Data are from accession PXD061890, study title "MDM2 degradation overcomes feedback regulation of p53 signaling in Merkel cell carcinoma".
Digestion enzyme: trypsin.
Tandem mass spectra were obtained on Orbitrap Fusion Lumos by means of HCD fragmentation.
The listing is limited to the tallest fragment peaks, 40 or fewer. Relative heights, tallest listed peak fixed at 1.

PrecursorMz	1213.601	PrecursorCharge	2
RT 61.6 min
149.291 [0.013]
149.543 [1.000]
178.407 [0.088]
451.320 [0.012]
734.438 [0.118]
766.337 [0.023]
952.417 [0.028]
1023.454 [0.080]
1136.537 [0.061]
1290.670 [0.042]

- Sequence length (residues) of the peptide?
  Number of residues: 17.

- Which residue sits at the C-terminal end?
  Lysine, K.

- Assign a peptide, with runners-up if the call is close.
  [TMTpro]-DC[Carbamidomethyl]GEWAIPGGMVDPGEK[TMTpro]
Estimated confidence: 0.90

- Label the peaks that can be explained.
  451.320 y1, 734.438 y4, 1290.670 y10, 766.337 b4, 952.417 b5, 1023.454 b6, 1136.537 b7